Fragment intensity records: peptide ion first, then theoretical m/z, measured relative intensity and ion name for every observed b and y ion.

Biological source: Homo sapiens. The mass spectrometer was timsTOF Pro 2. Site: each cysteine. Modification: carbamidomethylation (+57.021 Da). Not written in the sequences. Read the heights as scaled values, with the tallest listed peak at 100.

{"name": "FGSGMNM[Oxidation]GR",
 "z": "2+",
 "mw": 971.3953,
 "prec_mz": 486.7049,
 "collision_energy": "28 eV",
 "m_z": [205.10, 292.13, 379.18, 493.22, 624.26, 681.28, 768.31, 825.33],
 "h": [35, 30, 7, 100, 19, 59, 65, 39],
 "label": ["b_2", "b_3", "y_3", "y_4", "y_5", "y_6", "y_7", "y_8"]}

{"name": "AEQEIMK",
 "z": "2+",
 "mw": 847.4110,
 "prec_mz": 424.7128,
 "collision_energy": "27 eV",
 "m_z": [278.15, 329.15, 391.24, 458.19, 520.28, 571.27, 648.34, 702.31, 777.38],
 "h": [82, 15, 57, 24, 69, 9, 100, 6, 52],
 "label": ["y_2", "b_3", "y_3", "b_4", "y_4", "b_5", "y_5", "b_6", "y_6"]}

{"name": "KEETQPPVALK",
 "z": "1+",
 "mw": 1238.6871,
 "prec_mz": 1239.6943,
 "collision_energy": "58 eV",
 "m_z": [331.23, 430.30, 527.36, 616.29, 624.41, 713.35, 752.47, 810.40, 853.51, 909.47, 980.50, 982.56, 1093.59, 1111.60],
 "h": [35, 25, 29, 43, 100, 38, 17, 20, 8, 41, 19, 17, 35, 33],
 "label": ["y_3", "y_4", "y_5", "b_5", "y_6", "b_6", "y_7", "b_7", "y_8", "b_8", "b_9", "y_9", "b_10", "y_10"]}

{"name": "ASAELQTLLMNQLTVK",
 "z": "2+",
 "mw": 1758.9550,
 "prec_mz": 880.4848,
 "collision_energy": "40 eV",
 "m_z": [246.18, 347.23, 359.16, 460.31, 472.24, 588.37, 600.30, 701.35, 702.41, 814.43, 833.45, 946.54, 1059.62, 1160.67, 1288.73],
 "h": [85, 14, 66, 66, 89, 31, 100, 32, 89, 75, 52, 15, 14, 32, 56],
 "label": ["y_2", "y_3", "b_4", "y_4", "b_5", "y_5", "b_6", "b_7", "y_6", "b_8", "y_7", "y_8", "y_9", "y_10", "y_11"]}